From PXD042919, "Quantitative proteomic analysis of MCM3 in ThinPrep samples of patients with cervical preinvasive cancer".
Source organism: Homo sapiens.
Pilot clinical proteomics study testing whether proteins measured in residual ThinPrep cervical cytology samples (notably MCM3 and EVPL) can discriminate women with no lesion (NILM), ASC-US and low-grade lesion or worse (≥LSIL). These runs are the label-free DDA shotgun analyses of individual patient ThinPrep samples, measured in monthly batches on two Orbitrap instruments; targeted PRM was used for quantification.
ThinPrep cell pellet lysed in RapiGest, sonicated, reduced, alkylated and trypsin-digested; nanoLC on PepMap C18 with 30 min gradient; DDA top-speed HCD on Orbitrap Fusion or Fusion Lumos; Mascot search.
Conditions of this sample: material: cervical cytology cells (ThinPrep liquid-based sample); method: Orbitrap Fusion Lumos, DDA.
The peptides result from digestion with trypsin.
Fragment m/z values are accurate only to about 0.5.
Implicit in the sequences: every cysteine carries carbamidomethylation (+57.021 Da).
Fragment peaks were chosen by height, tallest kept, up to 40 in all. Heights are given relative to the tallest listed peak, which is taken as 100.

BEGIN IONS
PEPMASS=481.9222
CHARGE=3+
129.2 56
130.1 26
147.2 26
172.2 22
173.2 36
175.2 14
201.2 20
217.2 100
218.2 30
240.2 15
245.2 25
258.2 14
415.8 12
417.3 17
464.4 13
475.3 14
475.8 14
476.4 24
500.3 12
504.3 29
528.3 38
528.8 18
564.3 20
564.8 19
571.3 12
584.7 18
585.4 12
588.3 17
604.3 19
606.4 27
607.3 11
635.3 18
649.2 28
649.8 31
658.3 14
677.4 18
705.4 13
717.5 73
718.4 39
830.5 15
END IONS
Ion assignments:
* 175.2 = y1
* 528.8 = y9++
* 658.3 = y11++
* 635.3 = b11++
Assignment: EEEKMALPELVR [likely]
Precursor neutral mass: 1442.745 Da